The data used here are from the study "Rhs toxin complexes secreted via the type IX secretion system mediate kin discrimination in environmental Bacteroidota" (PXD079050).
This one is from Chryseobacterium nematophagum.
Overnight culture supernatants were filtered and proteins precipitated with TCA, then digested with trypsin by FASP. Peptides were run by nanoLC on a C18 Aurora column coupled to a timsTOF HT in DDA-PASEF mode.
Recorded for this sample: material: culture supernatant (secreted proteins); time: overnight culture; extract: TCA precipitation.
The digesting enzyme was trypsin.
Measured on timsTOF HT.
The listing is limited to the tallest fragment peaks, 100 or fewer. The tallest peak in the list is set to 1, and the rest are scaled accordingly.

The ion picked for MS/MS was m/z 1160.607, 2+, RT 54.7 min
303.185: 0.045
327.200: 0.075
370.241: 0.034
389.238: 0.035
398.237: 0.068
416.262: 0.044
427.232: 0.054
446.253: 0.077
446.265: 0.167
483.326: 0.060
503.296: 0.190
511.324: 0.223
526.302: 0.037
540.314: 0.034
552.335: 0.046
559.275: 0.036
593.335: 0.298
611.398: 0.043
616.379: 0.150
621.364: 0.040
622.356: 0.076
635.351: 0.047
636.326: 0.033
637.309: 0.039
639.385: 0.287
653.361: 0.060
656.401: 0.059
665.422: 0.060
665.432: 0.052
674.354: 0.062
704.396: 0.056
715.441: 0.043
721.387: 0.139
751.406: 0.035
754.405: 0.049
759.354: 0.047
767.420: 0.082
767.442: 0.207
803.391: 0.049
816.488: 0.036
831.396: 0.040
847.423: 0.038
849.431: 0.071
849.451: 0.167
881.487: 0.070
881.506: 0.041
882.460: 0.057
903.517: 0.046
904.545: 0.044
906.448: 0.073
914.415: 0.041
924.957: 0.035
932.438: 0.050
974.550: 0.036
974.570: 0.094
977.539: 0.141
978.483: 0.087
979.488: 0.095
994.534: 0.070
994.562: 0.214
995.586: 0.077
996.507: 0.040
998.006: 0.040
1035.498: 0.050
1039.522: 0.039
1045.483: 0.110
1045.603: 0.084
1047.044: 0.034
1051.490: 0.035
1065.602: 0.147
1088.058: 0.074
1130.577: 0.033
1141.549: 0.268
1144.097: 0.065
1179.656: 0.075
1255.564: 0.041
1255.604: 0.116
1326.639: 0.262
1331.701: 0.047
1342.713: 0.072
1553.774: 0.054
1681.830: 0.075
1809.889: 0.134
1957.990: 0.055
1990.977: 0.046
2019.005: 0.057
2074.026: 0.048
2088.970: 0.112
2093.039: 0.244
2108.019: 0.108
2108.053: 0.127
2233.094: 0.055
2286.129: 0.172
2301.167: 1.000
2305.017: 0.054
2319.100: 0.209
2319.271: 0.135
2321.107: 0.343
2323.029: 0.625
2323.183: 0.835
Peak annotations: 593.335 -> y5 | 639.385 -> b6 | 1141.549 -> y9 | 1326.639 -> y11 | 511.324 -> b5 | 994.562 -> b9 | 767.442 -> b7 | 849.451 -> y7 | 446.265 -> y4 | 1065.602 -> b10 | 977.539 -> b9-NH3 | 721.387 -> y6 | 1809.889 -> y15 | 2108.053 -> y18 | 1255.604 -> y10 | 979.488 -> y8+i | 978.483 -> y8 | 622.356 -> b6-NH3 | 327.200 -> b3 | 1179.656 -> b11 | 1681.830 -> y14 | 1342.713 -> b12 | 881.487 -> b8 | 398.237 -> b4 | 427.232 -> internal-NALQ | 1553.774 -> y13 | 621.364 -> b6-H2O | 389.238 -> y3
Proposed sequence: VLNALQQNIANYEQQFGEIK
Estimated confidence: near certain, 99%
Mods: none; Formula: C103H162N28O33; Calculated mass: 2319.1859 Da; Backbone bonds with an ion: 16 of 19; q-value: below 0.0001; Protein match: DUF3467 domain-containing protein (D1631_16835, A0A3M7L7V4); Taxon: Chryseobacterium nematophagum; Precursor neutral mass: 2319.199 Da
Another precursor seems to contribute: AFLEVNEEGSEAAASTVISIAGR (2+), giving 416.262 -> y4 | 503.296 -> y5 | 616.379 -> y6 | 674.354 -> b6 | 803.391 -> b7 | 932.438 -> b8 | 974.570 -> y10 | 1045.603 -> y11 | 2019.005 -> b20